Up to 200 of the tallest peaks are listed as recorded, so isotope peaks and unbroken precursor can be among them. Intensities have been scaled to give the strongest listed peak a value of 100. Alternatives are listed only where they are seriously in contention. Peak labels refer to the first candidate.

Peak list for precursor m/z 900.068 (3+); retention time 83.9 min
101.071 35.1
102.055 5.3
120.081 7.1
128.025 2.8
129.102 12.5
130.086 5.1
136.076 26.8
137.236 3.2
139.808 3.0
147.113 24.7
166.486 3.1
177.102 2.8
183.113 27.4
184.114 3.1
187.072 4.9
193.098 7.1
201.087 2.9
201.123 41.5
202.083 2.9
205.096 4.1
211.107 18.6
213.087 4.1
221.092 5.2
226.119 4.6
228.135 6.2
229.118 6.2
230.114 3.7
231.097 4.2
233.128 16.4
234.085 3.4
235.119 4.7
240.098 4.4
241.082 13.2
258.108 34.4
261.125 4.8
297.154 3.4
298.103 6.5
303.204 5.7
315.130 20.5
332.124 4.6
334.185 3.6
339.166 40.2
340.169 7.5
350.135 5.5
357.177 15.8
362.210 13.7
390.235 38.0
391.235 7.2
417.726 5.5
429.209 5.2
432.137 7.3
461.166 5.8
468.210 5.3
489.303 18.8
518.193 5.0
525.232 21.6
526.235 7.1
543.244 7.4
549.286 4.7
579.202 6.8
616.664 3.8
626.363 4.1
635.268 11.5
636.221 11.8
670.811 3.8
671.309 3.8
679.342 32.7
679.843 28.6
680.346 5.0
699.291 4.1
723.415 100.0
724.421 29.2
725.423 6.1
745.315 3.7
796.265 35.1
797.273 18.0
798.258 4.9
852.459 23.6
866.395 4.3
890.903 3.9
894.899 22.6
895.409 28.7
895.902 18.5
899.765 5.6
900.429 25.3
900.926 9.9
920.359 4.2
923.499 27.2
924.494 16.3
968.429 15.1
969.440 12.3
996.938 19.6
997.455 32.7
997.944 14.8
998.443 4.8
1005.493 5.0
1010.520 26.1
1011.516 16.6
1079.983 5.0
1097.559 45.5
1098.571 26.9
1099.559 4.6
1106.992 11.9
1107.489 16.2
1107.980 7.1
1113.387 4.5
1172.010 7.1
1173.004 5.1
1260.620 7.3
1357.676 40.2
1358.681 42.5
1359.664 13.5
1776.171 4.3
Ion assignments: 147.113: y(1)+ +K | 303.204: y(3)+ +GV | 390.235: y(4)+ +S | 489.303: y(5)+ +V | 626.363: y(6)+ +H | 723.415: y(7)+ +P | 362.210: y(7)++ | 852.459: y(8)+ +E | 923.499: y(9)+ +A | 1010.520: y(10)+ +S | 1097.559: y(11)+ +S | 549.286: y(11)++ | 1260.620: y(12)+ +Y | 1357.676: y(13)+ +P | 679.342: y(13)++ | 866.395: y(17)++ | 894.899: y(18)++ +G | 1106.992: y(22)++ | 229.118: b(2)+ +EV | 357.177: b(3)+ +Q | 543.244: b(5)+ +EG | 129.102: y(1)-H2O+ | 130.086: y(1)-NH3+ | 417.726: y(8)-H2O++ | 211.107: b(2)-H2O+ | 339.166: b(3)-H2O+ | 468.210: b(4)-H2O+ | 525.232: b(5)-H2O+ | 745.315: b(7)-H2O+ | 102.055: a(1)+ | 201.123: a(2)+ | 177.102: int GF-CO | 187.072: int EG | 193.098: int GY-CO | 201.087: int AE | 202.083: int GSG | 205.096: int GF | 213.087: int DP | 221.092: int GY | 228.135: int VQ | 230.114: int QE-CO | 233.128: int PY-CO | 235.119: int PH | 240.098: int QE-H2O | 258.108: int QE | 261.125: int PY | 315.130: int QEG | 332.124: int EGY-H2O | 334.185: int PHV | 350.135: int EGY | 635.268: int PYSSAE | 101.071: imm. Q | 120.081: imm. F | 136.076: imm. Y | 340.169: b(3)-H2O+ iso1 | 391.235: y(4)+ iso1 | 526.235: b(5)-H2O+ iso1 | 679.843: y(13)++ iso1 | 680.346: y(13)++ iso2 | 724.421: y(7)+ iso1 | 725.423: y(7)+ iso2 | 895.409: y(18)++ iso1 | 924.494: y(9)+ iso1 | 1011.516: y(10)+ iso1 | 1098.571: y(11)+ iso1 | 1107.489: y(22)++ iso1 | 1358.681: y(13)+ iso1
Assignment: EVQEGYGFGSGDDPYSSAEPHVSGVK
Confidence: 99%
Formula: C117H168N30O44; Explained intensity: 73%; Protein's organism: Homo sapiens; Neutral mass: 2697.182 Da

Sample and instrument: The sample analysed here came from Homo sapiens. Sample conditions: method: Q Exactive, LC-MS/MS. How were the ions fragmented? By HCD.